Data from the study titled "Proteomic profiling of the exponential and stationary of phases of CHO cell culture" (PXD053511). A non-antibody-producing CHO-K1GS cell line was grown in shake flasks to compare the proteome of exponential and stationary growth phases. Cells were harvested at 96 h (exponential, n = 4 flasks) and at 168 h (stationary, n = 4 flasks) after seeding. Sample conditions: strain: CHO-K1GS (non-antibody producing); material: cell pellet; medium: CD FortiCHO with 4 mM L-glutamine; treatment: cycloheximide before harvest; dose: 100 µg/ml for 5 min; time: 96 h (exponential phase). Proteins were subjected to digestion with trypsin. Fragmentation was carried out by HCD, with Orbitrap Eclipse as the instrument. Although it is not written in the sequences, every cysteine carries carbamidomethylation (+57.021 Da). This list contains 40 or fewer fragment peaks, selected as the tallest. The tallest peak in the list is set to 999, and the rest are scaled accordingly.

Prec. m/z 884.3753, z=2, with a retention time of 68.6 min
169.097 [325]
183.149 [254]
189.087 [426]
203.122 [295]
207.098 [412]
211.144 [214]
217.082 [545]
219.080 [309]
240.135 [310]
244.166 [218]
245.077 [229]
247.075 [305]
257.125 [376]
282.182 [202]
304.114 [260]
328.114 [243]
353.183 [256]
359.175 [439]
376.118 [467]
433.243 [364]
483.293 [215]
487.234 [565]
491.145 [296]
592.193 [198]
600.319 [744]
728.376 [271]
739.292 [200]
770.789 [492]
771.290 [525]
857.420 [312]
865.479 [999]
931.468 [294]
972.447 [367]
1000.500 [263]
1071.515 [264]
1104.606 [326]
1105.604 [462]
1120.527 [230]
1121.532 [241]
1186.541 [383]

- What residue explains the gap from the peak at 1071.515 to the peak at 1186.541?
  Between the peaks lies a gap of 115.026, matching aspartate (D), for which the residue mass is 115.027.

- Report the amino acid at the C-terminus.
  Serine (S)

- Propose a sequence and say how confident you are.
  MVQQLQEDVDMEDTS
Conf.: almost certain, 99%

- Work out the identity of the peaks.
  189.087 y2-H2O
203.122 a2
207.098 y2
304.114 y3-H2O
359.175 b3
376.118 int(DME)
487.234 b4
491.145 int(DMED)
600.319 b5
728.376 b6
857.420 b7
972.447 b8
1071.515 b9
1186.541 b10
Probable second peptide in the scan: LPEDDEPPARPPPPPPAGVSPLAEPAAPPSTPAAPK/4 at m/z 883.46, with b2 211.144, y2 244.166, y5 483.293, y9 865.479, y12 1104.606, b10 1120.527